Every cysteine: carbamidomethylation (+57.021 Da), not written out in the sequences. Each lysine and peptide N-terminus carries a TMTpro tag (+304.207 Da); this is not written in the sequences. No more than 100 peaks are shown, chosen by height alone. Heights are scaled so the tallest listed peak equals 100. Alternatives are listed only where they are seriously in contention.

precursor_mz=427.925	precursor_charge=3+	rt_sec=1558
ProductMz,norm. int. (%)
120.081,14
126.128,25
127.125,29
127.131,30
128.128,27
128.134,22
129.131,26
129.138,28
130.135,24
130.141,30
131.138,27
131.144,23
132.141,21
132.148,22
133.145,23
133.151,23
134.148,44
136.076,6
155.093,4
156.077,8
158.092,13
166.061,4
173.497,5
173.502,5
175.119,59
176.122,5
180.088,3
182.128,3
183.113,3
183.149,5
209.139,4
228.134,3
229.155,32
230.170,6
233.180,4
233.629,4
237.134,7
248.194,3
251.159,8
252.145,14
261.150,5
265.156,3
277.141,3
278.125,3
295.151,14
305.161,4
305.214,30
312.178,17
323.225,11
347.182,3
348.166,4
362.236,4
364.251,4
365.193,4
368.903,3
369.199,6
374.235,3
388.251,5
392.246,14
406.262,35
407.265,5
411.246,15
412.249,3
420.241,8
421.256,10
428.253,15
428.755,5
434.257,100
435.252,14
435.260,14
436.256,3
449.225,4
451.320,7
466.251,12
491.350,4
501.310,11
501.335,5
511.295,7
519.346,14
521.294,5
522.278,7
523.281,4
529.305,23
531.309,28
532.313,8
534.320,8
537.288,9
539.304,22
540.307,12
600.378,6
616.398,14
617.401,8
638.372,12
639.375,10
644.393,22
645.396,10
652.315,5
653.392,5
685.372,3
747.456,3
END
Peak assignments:
175.119	y1 +R
312.178	y2 +H
411.246	y3 +V
539.304	y4 +Q
638.372	y5 +V
251.159	y6+++ +L
434.257	b1 +E
531.309	b2 +P
644.393	b3 +L
158.092	y1-NH3
295.151	y2-NH3
521.294	y4-H2O
522.278	y4-NH3
406.262	a1
616.398	a3
209.139	internal-VH-CO
228.134	internal-VQ
237.134	internal-VH
365.193	internal-QVH
305.214	whole tag
126.128	reporter ion
127.125	reporter ion
127.131	reporter ion
128.128	reporter ion
128.134	reporter ion
129.131	reporter ion
129.138	reporter ion
130.135	reporter ion
130.141	reporter ion
131.138	reporter ion
131.144	reporter ion
132.141	reporter ion
132.148	reporter ion
133.145	reporter ion
133.151	reporter ion
134.148	reporter ion
176.122	y1 isotope
407.265	a1 isotope
412.249	y3 isotope
435.260	b1 isotope
523.281	y4-NH3 isotope
532.313	b2 isotope
540.307	y4 isotope
617.401	a3 isotope
639.375	y5 isotope
645.396	b3 isotope
Candidates:
1) EPLVQVHR - 99%
Molecular formula: C51[13C]7H97N15[15N]2O15 | Monoisotopic mass: 1280.7526 Da | Share of listed intensity explained: 71% | Backbone bonds with an ion: 7 of 7 | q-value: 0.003 | Precursor neutral mass: 1280.753 Da

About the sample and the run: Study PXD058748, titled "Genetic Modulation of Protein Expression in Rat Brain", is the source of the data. The sample comes from Rattus norvegicus. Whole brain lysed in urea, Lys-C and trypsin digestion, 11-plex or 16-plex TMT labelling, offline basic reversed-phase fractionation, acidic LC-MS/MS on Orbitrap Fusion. The proteins had been digested by trypsin. These are HCD spectra acquired on Orbitrap Fusion.